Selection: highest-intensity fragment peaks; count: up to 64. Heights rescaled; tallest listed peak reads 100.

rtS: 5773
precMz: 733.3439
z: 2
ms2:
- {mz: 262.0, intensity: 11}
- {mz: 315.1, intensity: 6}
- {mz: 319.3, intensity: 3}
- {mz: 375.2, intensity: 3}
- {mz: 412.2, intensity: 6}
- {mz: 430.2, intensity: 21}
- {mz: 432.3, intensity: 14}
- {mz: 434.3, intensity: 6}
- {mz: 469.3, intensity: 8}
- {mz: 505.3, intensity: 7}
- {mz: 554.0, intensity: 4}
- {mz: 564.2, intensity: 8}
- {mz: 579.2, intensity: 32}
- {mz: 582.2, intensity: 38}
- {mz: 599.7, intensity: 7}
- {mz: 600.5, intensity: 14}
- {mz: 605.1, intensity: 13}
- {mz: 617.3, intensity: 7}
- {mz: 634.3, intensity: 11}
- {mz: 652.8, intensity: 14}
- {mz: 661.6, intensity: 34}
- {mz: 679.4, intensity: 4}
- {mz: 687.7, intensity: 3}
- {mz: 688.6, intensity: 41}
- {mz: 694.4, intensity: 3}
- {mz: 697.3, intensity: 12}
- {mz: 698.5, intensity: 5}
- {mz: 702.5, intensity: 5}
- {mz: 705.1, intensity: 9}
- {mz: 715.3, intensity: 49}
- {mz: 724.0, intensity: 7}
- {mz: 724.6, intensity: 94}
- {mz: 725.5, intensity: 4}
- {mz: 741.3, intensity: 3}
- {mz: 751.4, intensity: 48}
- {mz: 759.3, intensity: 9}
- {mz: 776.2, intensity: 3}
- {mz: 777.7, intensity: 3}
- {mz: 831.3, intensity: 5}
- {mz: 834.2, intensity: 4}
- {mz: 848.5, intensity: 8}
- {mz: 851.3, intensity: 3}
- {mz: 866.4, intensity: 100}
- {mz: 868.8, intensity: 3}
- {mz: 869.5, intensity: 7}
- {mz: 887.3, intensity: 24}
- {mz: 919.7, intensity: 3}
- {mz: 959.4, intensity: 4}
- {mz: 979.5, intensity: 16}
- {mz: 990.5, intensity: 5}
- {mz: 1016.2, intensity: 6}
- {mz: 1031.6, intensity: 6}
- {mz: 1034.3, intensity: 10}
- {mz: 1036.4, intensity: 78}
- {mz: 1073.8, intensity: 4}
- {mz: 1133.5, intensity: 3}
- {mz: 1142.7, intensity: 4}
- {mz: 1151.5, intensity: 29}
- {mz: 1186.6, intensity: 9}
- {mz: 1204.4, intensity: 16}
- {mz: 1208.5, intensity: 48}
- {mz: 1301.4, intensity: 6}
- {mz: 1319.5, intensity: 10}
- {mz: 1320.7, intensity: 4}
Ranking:
  SGLGDGLDGDFGLDK, high
Modified residues: none
Chemical formula: C62H96N16O25
Calculated monoisotopic mass: 1464.6733 Da
Bonds covered: 13 of 14
Species: Trichonephila clavipes
Specificity: one end was not made by the enzyme
Order taken from the database: S1-G2
What each peak is:
262.0: y2
315.1: b4
375.2: y3
412.2: b5-H2O
430.2: b5
432.3: y4
469.3: b6-H2O
579.2: y5
582.2: b7-H2O
600.5: b7
605.1: y12(2+)
661.6: y13(2+)
694.4: y6
697.3: b8-H2O
698.5: b8-H2O isotope
715.3: b8
724.6: precursor-H2O(2+)
751.4: y7
848.5: y8-H2O
866.4: y8
869.5: b10-H2O
887.3: b10
979.5: y9
1034.3: b11
1036.4: y10
1133.5: y11-H2O
1151.5: y11
1186.6: b13-H2O
1204.4: b13
1208.5: y12
1301.4: b14-H2O
1319.5: b14

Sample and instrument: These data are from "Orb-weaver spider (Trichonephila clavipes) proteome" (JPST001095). Sample organism: Trichonephila clavipes. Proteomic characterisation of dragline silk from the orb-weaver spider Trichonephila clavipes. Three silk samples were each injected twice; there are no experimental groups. Dragline silk proteins analysed by LC-MS/MS on an LTQ Orbitrap. Protein digestion was performed with trypsin. The mass spectrometer was LTQ Orbitrap. MS2 resolution: low (0.5 m/z tolerance).